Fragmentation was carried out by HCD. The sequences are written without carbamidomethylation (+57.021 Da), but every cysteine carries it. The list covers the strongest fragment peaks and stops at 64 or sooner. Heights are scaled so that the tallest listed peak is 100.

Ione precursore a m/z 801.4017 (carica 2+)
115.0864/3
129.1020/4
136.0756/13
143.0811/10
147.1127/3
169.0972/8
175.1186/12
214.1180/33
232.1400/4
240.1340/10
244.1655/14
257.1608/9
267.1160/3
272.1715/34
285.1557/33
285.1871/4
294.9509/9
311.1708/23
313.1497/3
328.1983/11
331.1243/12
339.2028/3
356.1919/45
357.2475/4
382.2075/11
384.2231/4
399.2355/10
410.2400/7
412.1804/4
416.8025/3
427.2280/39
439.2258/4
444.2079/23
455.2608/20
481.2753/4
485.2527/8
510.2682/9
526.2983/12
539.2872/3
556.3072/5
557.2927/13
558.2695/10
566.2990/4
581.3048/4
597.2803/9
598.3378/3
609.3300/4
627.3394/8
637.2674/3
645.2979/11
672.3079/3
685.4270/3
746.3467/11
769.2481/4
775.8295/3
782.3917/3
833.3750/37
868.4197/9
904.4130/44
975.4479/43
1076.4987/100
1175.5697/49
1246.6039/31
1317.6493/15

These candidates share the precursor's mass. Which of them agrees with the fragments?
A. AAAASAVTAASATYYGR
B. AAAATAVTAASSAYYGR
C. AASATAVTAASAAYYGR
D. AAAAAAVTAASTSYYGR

D. Ion matches (b and y): 7 for A, 8 for B, 4 for C and 19 for D.

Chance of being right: 99%
Ions assigned:
- 175.1186: y1 +R
- 232.1400: y2 +G
- 558.2695: y4 +YY
- 645.2979: y5 +S
- 746.3467: y6 +T
- 833.3750: y7 +S
- 904.4130: y8 +A
- 975.4479: y9 +A
- 1076.4987: y10 +T
- 1175.5697: y11 +V
- 1246.6039: y12 +A
- 1317.6493: y13 +A
- 143.0811: b2 +AA
- 214.1180: b3 +A
- 285.1557: b4 +A
- 356.1919: b5 +A
- 427.2280: b6 +A
- 526.2983: b7 +V
- 627.3394: b8 +T
- 609.3300: b8-H2O
- 115.0864: a2
- 257.1608: a4
- 328.1983: a5
- 399.2355: a6
- 136.0756: imm(Y)